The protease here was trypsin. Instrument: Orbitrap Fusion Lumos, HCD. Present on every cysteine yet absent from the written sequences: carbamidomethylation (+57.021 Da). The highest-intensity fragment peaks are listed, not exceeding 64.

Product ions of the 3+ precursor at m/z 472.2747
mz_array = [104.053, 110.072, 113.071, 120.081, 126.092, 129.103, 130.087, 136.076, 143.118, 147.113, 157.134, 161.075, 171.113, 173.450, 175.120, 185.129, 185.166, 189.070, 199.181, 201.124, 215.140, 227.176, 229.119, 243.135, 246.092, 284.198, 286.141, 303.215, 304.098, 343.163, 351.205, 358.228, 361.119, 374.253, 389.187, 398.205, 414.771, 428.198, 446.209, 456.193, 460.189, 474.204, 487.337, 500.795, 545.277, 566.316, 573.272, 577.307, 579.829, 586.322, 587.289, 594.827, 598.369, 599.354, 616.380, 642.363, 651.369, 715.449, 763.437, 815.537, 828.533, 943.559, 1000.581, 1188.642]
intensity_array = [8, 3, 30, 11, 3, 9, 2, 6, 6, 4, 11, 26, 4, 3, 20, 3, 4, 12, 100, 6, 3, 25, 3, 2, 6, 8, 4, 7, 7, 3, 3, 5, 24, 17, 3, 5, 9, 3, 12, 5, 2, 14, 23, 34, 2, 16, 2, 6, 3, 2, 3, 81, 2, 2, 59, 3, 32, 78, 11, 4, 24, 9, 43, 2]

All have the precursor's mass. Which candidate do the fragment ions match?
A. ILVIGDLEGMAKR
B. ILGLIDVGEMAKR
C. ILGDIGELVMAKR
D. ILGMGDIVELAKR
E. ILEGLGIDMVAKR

D, i.e. ILGMGDIVELAKR. The b and y ions that match come to 7 for A, 9 for B, 9 for C, 19 for D and 7 for E.

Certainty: 99%
Interpreted peaks: [(104.053, "imm M"), (143.118, "int(LG-CO)"), (157.134, "int(LA-CO)"), (161.075, "int(GM-CO)"), (171.113, "int(LG)"), (175.120, "y(1)+"), (185.129, "int(LA)"), (189.070, "int(GM)"), (199.181, "a(2)+"), (201.124, "int(DI-CO)"), (215.140, "int(EL-CO)"), (227.176, "b(2)+"), (229.119, "int(DI)"), (243.135, "int(EL)"), (246.092, "int(GMG)"), (284.198, "b(3)+"), (286.141, "int(GDI)"), (303.215, "y(2)+"), (304.098, "int(MGD)"), (358.228, "y(6)++"), (361.119, "int(GMGD)"), (374.253, "y(3)+"), (414.771, "y(7)++"), (487.337, "y(4)+"), (500.795, "y(9)++"), (566.316, "y(10)++"), (587.289, "b(6)+"), (594.827, "y(11)++"), (598.369, "y(5)-H2O+"), (599.354, "y(5)-NH3+"), (616.380, "y(5)+"), (642.363, "y(12)-H2O++"), (651.369, "y(12)++"), (715.449, "y(6)+"), (828.533, "y(7)+"), (943.559, "y(8)+"), (1000.581, "y(9)+"), (1188.642, "y(11)+")]